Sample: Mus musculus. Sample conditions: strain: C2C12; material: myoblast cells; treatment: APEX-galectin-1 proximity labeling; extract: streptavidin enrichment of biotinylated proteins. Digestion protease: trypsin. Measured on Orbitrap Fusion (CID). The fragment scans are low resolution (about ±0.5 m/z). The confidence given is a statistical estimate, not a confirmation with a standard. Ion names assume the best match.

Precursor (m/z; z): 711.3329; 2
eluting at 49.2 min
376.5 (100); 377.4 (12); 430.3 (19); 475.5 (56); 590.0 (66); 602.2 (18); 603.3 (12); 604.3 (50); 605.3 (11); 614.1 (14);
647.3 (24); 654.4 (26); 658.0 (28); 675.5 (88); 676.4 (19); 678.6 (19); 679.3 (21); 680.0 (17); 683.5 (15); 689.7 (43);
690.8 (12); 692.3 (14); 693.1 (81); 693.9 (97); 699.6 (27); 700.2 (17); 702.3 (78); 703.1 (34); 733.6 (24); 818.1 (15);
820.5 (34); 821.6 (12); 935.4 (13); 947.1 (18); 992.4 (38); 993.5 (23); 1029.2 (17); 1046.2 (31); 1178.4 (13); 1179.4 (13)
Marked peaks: y1 +K[+229.1629] 376.5; y2 +V 475.5; y3 +E 604.3; y4 +E 733.6; y5 +S 820.5; y6 +D 935.4; y7 +G 992.4; y9 +GE 1178.4; y9++ 590.0; y10++ +E 654.4; b4 430.3; b6 +GD 602.2; b8 +SE 818.1; b10 +EV 1046.2; precursor-H2O++ 702.3; y1 isotope 377.4; y3 isotope 605.3; y5 isotope 821.6; y7 isotope 993.5
Best match: NEGEGDSEEVK[+229.1629] [99%]
Modified residues: a TMT 6/10/11-plex tag on K11
Formula: C54[13C]4H93N14[15N]O26
Monoisotopic mass: 1420.6521 Da
Mass error: -0.6 ppm
Backbone bonds with an ion: 9 of 10
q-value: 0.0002
Protein match: CAAX prenyl protease 1 homolog (Zmpste24, Q80W54)
Taxon: Mus musculus
Neutral mass: 1420.651 Da
Order not shown by the fragments: G3-E4